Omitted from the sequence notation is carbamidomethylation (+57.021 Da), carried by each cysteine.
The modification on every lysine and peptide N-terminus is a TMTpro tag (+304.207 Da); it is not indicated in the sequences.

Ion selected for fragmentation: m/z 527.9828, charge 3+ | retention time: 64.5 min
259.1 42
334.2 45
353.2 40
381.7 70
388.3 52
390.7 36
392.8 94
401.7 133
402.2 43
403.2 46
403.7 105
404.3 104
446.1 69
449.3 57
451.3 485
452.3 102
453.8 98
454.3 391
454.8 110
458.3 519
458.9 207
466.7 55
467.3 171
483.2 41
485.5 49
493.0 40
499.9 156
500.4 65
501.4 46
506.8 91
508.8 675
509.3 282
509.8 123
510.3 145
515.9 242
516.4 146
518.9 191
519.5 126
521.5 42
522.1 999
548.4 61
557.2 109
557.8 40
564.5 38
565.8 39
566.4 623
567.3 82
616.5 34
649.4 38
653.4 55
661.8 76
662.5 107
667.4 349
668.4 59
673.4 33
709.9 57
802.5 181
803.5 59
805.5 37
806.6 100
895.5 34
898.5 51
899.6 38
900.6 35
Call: VPATELTDK
Confidence: secure, 99%
Chemical formula: C58[13C]14H122N12[15N]4O22; Theoretical neutral mass: 1580.9271 Da; Error: -0.3 ppm; Intensity explained: 54%; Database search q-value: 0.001; Source protein: Putative drug exporters of the RND superfamily (KY5_0283c, A0A291Q0P6); Organism: Streptomyces formicae; Measured neutral mass: 1580.927 Da; Stretches of unproven order: P2-T4
Fragment assignments:
451.3,y(1)
566.4,y(2)
667.4,y(3)
334.2,y(3)++
404.3,b(1)
673.4,b(4)
802.5,b(5)
401.7,b(5)++
458.3,b(6)++
508.8,b(7)++
548.4,y(2)-H2O
649.4,y(3)-H2O
392.8,b(5)-H2O++
499.9,b(7)-H2O++
522.1,precursor-H2O+++
452.3,y(1) iso1
567.3,y(2) iso1
668.4,y(3) iso1
803.5,b(5) iso1

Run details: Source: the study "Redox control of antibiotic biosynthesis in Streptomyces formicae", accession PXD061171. The sample was obtained from Streptomyces formicae. The sample: material: whole-cell biomass; medium: SFM agar; time: 5 days growth. Enzymatic digestion was performed using trypsin. The instrument was Orbitrap Eclipse, and the fragmentation method was CID. Low-resolution MS/MS; allow 0.5 m/z on fragment masses.